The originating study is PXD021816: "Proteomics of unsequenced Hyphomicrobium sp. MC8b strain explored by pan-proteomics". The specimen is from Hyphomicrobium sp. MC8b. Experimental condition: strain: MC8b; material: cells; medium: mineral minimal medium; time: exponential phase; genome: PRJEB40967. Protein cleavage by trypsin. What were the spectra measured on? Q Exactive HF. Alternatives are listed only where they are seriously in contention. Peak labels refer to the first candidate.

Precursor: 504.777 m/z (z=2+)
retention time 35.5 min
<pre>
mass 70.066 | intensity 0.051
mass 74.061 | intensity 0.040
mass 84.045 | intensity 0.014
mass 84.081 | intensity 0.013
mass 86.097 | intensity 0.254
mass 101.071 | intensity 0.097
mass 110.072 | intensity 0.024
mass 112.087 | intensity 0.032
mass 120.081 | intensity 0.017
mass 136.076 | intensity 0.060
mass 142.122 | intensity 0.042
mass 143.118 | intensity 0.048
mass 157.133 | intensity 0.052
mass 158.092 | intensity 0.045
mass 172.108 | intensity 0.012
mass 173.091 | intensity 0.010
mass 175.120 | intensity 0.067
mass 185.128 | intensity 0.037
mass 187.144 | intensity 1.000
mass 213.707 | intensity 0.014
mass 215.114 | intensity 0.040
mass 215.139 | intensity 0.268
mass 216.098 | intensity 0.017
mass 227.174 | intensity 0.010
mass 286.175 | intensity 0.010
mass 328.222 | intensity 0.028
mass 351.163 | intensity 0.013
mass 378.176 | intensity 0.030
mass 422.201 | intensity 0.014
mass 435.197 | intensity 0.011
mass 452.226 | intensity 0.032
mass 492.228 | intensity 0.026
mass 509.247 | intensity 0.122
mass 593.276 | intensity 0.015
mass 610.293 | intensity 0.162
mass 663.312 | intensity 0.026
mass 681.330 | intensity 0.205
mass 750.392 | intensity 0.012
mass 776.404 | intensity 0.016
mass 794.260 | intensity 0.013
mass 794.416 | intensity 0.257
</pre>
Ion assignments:
a1 74.061
immonium L/I 86.097
immonium R-NH3 112.087
immonium Y 136.076
LA-CO internal 157.133
y1-NH3 158.092
AT internal 173.091
y1 175.120
LA internal 185.128
a2 187.144
y2-NH3 215.114
b2 215.139
TGG internal 216.098
IL internal 227.174
LAT internal 286.175
b3 328.222
y3-NH3 378.176
y4-NH3 435.197
y4 452.226
y5 509.247
y6 610.293
y7 681.330
y8-H2O 776.404
y8 794.416
Best hit: TILATGGYGR [99%]
Modified residues: none
Molecular formula: C44H73N13O14
Matched intensity: 86%
Bond coverage: 6 of 9
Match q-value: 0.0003
Neutral mass: 1007.539 Da